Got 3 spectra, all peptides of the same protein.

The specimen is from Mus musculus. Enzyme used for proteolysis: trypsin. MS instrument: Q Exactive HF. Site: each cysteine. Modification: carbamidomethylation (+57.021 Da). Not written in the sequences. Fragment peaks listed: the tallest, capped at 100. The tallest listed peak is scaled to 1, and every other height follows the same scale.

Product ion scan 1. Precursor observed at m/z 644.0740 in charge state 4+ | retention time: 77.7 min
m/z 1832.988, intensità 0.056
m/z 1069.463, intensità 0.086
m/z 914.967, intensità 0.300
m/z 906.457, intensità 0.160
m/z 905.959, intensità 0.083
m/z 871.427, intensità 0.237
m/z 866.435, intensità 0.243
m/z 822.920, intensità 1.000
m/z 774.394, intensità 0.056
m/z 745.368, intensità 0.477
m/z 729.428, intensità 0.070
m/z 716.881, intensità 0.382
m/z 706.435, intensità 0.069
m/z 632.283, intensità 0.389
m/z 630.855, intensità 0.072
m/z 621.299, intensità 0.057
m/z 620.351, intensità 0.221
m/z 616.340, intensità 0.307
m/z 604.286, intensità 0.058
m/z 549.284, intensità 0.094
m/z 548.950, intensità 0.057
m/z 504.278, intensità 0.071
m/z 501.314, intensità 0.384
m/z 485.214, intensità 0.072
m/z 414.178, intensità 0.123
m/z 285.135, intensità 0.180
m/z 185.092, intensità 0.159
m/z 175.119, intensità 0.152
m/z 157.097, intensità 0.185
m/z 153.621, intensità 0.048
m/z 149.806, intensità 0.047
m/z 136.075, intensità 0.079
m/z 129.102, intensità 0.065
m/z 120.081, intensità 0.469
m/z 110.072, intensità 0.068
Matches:
* FHEAFIPSPDGDRDIFIDGVVAR: 99%
What each peak is: 110.072: immonium H | 120.081: immonium F | 129.102: internal-GV-CO | 157.097: internal-GV | 175.119: y(1) | 185.092: internal-PS | 285.135: b(2) | 414.178: b(3) | 485.214: b(4) | 501.314: y(5) | 548.950: y(15)(3+) | 549.284: y(15)(3+) 13C | 604.286: a(5) | 616.340: y(6) | 630.855: y(11)(2+) | 632.283: b(5) | 716.881: y(13)(2+) | 729.428: y(7) | 745.368: b(6) | 774.394: y(14)(2+) | 822.920: y(15)(2+) | 866.435: y(16)(2+) | 905.959: y(17)-H2O(2+) | 906.457: y(17)-NH3(2+) | 914.967: y(17)(2+)

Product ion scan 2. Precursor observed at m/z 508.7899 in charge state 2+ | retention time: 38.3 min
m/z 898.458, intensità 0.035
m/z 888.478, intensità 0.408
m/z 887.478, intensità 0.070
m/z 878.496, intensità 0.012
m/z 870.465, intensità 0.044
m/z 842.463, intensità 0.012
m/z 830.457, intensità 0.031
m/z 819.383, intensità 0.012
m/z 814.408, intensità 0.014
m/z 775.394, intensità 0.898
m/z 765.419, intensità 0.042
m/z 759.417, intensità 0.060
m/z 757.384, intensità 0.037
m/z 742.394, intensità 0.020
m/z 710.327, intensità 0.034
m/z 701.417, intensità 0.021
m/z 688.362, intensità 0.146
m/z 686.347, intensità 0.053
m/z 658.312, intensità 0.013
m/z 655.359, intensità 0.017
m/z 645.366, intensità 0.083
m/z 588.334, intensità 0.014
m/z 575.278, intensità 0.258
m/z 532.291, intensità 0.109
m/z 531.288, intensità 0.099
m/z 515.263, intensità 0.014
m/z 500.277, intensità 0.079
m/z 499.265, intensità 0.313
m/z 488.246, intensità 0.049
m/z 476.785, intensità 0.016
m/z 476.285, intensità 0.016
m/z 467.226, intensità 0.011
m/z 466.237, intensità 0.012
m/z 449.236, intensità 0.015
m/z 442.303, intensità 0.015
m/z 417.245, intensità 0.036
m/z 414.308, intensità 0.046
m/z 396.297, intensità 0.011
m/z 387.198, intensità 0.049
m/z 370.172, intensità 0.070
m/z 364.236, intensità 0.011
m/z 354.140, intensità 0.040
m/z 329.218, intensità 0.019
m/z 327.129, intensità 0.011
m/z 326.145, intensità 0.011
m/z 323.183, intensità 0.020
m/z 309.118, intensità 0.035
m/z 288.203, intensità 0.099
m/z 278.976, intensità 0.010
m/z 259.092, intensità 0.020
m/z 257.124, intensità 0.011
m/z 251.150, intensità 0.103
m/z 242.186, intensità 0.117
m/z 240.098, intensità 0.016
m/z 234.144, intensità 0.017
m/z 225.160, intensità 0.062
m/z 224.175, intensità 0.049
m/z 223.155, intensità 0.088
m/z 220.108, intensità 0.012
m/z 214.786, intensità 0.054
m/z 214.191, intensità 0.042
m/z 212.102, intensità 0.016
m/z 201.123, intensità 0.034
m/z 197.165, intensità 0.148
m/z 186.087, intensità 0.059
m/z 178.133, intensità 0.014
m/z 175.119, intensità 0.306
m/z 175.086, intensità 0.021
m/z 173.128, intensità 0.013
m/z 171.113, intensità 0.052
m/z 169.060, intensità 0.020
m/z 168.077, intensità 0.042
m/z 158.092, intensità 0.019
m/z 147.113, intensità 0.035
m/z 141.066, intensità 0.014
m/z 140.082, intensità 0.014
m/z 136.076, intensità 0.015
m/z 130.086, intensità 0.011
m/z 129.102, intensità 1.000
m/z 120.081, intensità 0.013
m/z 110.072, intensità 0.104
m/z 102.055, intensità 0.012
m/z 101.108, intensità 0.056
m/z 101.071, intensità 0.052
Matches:
* KLSISTPDR: 99%
What each peak is: 101.108: a(1) | 158.092: y(1)-NH3 | 173.128: internal-LS-CO | 175.119: y(1) | 201.123: internal-LS | 214.191: a(2) | 224.175: b(2)-H2O | 225.160: b(2)-NH3 | 242.186: b(2) | 329.218: b(3) | 370.172: y(3)-NH3 | 387.198: y(3) | 414.308: a(4) | 442.303: b(4) | 488.246: y(4) | 500.277: precursor-NH3(2+) | 575.278: y(5) | 688.362: y(6) | 757.384: y(7)-H2O | 775.394: y(7) | 842.463: b(8) | 870.465: y(8)-H2O | 888.478: y(8)

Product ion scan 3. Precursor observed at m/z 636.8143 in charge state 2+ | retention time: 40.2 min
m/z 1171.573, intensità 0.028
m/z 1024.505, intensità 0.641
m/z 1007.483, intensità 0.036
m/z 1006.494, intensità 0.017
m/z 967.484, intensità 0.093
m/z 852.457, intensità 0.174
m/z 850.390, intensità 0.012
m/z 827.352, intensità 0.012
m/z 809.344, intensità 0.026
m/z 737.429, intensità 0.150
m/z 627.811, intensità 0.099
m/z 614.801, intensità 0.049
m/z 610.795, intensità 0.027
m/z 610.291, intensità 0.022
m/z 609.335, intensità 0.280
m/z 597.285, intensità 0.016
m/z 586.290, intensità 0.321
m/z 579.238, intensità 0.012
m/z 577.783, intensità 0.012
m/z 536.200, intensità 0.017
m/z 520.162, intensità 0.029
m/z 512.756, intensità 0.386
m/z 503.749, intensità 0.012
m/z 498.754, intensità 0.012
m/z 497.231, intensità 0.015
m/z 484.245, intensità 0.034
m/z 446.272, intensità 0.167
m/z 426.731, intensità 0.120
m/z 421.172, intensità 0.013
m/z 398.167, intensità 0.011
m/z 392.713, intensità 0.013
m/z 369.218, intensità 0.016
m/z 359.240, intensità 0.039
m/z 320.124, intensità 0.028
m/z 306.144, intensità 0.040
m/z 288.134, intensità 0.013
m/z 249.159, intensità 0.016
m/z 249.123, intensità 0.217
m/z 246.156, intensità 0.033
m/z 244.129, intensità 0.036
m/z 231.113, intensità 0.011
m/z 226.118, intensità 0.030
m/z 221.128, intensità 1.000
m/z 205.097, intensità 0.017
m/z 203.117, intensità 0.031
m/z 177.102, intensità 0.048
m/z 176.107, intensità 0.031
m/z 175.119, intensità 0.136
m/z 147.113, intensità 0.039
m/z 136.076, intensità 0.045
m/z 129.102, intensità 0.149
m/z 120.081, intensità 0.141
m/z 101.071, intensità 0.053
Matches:
* TFGDDKYSLAR: 99%
What each peak is: 120.081: immonium F | 136.076: immonium Y | 175.119: y(1) | 177.102: internal-FG-CO | 205.097: internal-FG | 221.128: a(2) | 231.113: b(2)-H2O | 244.129: internal-DK | 246.156: y(2) | 249.123: b(2) | 288.134: b(3)-H2O | 306.144: b(3) | 320.124: internal-FGD | 359.240: y(3) | 369.218: y(6)(2+) | 421.172: b(4) | 426.731: y(7)(2+) | 446.272: y(4) | 484.245: y(8)(2+) | 503.749: y(9)-H2O(2+) | 512.756: y(9)(2+) | 536.200: b(5) | 586.290: y(10)(2+) | 609.335: y(5) | 627.811: precursor-H2O(2+) | 737.429: y(6) | 809.344: b(7)-H2O | 827.352: b(7) | 852.457: y(7) | 967.484: y(8) | 1006.494: y(9)-H2O | 1007.483: y(9)-NH3 | 1024.505: y(9) | 1171.573: y(10)

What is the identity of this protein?
DIS3-like exonuclease 2 (Dis3l2, Q8CI75).

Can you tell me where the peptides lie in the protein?
FHEAFIPSPDGDRDIFIDGVVAR (80-102), KLSISTPDR (190-198), TFGDDKYSLAR (645-655).

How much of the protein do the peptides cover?
In residues: 43 of 870, or 5%.